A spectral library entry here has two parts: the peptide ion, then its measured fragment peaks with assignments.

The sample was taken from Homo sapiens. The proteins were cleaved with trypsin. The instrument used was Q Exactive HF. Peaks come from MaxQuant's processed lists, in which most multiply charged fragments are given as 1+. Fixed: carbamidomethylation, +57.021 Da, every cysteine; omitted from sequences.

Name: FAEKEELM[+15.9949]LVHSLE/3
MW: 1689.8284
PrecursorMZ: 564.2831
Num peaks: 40
102.055 7 imm(E)
110.072 15 imm(H)
120.081 100 imm(F)
123.081 6
129.102 20
130.050 4 y1-H2O
133.086 5
136.076 4
145.097 5
148.060 17 y1
156.077 7
169.086 4
173.092 5
173.128 6 internal SL-CO
175.119 3
187.108 5
191.118 24 a2
201.123 7 internal SL
212.871 6
212.878 9
219.113 12 b2
225.098 6 internal HS
237.134 5 internal VH
240.134 7
249.123 4
267.149 4
360.196 4 internal M[+15.9949]LV
415.234 4
439.266 12
485.235 15 y4
584.304 4 y5
697.387 5 y6
734.336 6 b6
819.425 4 a7
833.419 7
844.422 6 y7
847.422 6 b7
1343.679 5
1454.720 5 y12-H2O
1543.766 6
Posterior probability: 0.99

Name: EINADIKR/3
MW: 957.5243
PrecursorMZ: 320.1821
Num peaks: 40
110.072 10
129.066 35
129.102 12
141.066 10
147.113 5
158.092 20 y1-NH3
169.061 3
169.133 5
175.119 26 y1
186.087 13 internal NA
187.071 4 internal AD
192.008 5
197.128 100
201.123 4
208.653 45 y3++
209.139 4
215.043 5
215.139 13 a2
225.123 7 b2-H2O
235.998 28
244.165 6
274.187 4
303.214 28 y2
336.195 4
339.166 8 b3-H2O
359.207 9
416.298 25 y3
501.359 6
513.314 6 y4-H2O
531.325 57 y4
583.319 4
584.351 5 y5-H2O
602.361 48 y5
612.346 25
681.367 4
682.351 5
699.378 46 y6-NH3
727.372 12
745.456 4
1073.099 23
Posterior probability: 0.90

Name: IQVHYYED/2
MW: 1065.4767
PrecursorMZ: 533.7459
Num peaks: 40
102.055 34 imm(E)
110.072 45 imm(H)
111.044 20
120.081 24
123.081 31
131.118 40
133.086 60
134.045 98 y1
136.076 100 imm(Y)
155.070 22
177.112 23
199.096 17
213.328 22
215.139 22
225.123 20 b2-NH3
237.134 47 internal VH
242.150 37 b2
245.077 80 y2-H2O
293.113 17 internal YE
301.129 30 internal HY
348.166 19
365.193 24 internal QVH
400.197 58 internal VHY
416.127 22
478.277 34 b4
498.170 30
511.230 29
517.285 33
593.234 22 internal HYYE
613.345 21 a5
641.340 61 b5
674.292 17
691.320 17
692.302 17
726.273 20 y5
754.384 23
776.408 61 a6
804.404 33 b6
820.362 17
825.341 18 y6
Posterior probability: 0.99

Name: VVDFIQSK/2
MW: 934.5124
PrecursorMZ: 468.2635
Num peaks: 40
101.071 5 imm(Q)
120.081 16 imm(F)
123.081 5
129.102 12 y1-H2O
130.086 7 y1-NH3
133.086 7
136.076 7
140.071 4
143.118 4
147.113 11 y1
166.086 7
169.086 4
171.113 4
171.149 100 a2
175.119 6
184.108 4
185.092 7
185.165 11
199.144 20 b2
212.103 5
213.160 5
234.145 8 y2
235.108 5 internal DF-CO
242.150 5 internal IQ
263.103 13 internal DF
314.171 4 b3
327.201 4
344.193 9 y3-H2O
345.177 12 y3-NH3
362.203 15 y3
376.186 14 internal DFI
459.240 4
475.288 14 y4
579.325 4
609.323 5
622.356 19 y5
706.377 23
708.367 5
737.383 94 y6
836.450 21 y7
Posterior probability: 0.99